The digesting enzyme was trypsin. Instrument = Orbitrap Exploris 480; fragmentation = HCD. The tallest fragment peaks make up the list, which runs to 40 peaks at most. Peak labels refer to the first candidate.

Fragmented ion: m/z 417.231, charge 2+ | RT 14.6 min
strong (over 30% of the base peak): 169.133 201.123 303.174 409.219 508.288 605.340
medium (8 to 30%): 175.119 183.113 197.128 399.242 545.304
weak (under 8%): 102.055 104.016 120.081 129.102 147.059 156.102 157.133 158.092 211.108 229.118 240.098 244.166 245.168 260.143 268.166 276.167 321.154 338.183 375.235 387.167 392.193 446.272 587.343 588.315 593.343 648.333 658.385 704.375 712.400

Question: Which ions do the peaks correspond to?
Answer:
- 175.119: y1+
- 338.183: y2+
- 409.219: y3+
- 508.288: y4+
- 605.340: y5+
- 303.174: y5++
- 229.118: b2+
- 158.092: y1-NH3+
- 321.154: y2-NH3+
- 392.193: y3-NH3+
- 588.315: y5-NH3+
- 211.108: b2-H2O+
- 102.055: a1+
- 201.123: a2+
- 169.133: VP-CO internal
- 197.128: VP internal
- 268.166: PVA internal

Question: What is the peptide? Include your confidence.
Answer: EVPVAYR (almost certain, 99%)

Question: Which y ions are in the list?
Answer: y1, y2, y3, y4 and y5.

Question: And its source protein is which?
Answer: 4-hydroxy-3-methylbut-2-en-1-yl diphosphate synthase (flavodoxin) (ispG, B2UKT9), residues 283 to 289.